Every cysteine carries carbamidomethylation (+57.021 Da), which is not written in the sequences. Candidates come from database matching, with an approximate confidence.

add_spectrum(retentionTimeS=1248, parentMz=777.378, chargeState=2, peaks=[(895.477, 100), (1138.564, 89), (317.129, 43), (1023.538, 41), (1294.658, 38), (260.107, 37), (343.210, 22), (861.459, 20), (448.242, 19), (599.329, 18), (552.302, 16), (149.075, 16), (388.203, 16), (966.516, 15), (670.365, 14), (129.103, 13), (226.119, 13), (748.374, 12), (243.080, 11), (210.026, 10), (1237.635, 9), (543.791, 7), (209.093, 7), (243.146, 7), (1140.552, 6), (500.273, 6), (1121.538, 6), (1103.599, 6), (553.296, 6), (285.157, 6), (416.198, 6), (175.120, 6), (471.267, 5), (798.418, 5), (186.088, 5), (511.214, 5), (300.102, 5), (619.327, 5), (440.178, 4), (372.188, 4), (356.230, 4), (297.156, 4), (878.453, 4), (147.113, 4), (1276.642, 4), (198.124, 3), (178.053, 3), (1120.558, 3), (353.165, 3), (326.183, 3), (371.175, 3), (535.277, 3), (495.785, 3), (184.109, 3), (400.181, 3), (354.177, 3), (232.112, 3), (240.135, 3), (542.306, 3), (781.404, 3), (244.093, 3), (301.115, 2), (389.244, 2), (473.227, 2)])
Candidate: MQGVN(+0.98)GAPQAGAQPAR 0.99
PTMs: deamidation on N5 | Chemical formula: C63H104N22O22S | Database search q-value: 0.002 | Protein: Peptidyl-tRNA hydrolase (FUG_LOCUS356005, A0A2H3FKL1) | Residues: 244-259 | Order taken from the database: M1-Q2, P14-A15
Peak annotations: {"895.477": "y9", "1138.564": "y12", "317.129": "b3", "1023.538": "y11", "1294.658": "y14", "260.107": "b2", "343.210": "y3", "448.242": "y9^2", "599.329": "y6", "388.203": "a4", "966.516": "y10", "670.365": "y7", "226.119": "internal PQ", "243.080": "b2-NH3", "1237.635": "y13", "1121.538": "y12-NH3", "285.157": "internal QGV", "416.198": "b4", "175.120": "y1", "471.267": "y4", "798.418": "y8", "186.088": "internal QG", "300.102": "b3-NH3", "297.156": "internal APQ", "878.453": "y9-NH3", "198.124": "internal PQ-CO", "326.183": "y3-NH3", "400.181": "internal QGVN(+0.98)", "354.177": "internal GAPQ", "232.112": "a2", "542.306": "y5", "781.404": "y8-NH3", "244.093": "internal N(+0.98)GA"}

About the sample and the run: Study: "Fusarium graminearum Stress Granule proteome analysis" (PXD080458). The sample was prepared from Fusarium graminearum. Sample details: extract: stress granule-enriched fraction. The enzyme used for digestion was trypsin. These spectra were measured on Q Exactive.